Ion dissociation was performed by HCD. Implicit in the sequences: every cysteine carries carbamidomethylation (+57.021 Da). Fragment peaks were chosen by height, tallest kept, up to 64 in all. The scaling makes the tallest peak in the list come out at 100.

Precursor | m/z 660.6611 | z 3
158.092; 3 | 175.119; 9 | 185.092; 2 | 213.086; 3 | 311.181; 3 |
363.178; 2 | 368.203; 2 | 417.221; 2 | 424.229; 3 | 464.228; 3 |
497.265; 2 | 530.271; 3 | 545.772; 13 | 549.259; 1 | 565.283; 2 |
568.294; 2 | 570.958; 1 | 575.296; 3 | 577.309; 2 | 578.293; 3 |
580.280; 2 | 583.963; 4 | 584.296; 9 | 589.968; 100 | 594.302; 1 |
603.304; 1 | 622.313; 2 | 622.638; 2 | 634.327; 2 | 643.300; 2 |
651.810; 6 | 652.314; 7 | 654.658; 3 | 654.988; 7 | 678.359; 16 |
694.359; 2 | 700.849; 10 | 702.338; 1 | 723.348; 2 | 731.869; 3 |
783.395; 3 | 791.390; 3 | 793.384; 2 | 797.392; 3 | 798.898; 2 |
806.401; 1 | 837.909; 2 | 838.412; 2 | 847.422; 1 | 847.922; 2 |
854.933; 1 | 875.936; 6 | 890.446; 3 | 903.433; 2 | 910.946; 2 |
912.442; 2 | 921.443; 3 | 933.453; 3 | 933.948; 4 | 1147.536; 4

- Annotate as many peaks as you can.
  175.119 y1 +R, 363.178 y3 +GM, 464.228 y4 +T, 577.309 y5 +L, 678.359 y6 +T, 793.384 y7 +D, 921.443 y8 +Q, 1147.536 y10 +PE, 652.314 y11^2 +R, 700.849 y12^2 +P, 570.958 y15^3 +PGR, 589.968 y16^3 +G, 213.086 b2 +PD, 580.280 b6, 417.221 b8^2 +PR, 530.271 b10^2 +PE, 594.302 b11^2 +Q, 651.810 b12^2 +D, 702.338 b13^2 +T, 837.909 b16^2 +LTG, 903.433 b17^2 +M, 158.092 y1-NH3, 798.898 y14-NH3^2, 847.422 y15-NH3^2, 875.936 y16-NH3^2, 933.453 y17-NH3^2, 643.300 b12-NH3^2, 185.092 a2, 654.658 p-H2O^3, 654.988 p-NH3^3, 311.181 int PGR, 368.203 int GPGR, 838.412 b16^2 M+1, 847.922 y15-NH3^2 M+1, 933.948 y17-NH3^2 M+1

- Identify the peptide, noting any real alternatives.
  #1 PDGPGRPRPEQDTLTGMR (very strong, 99%)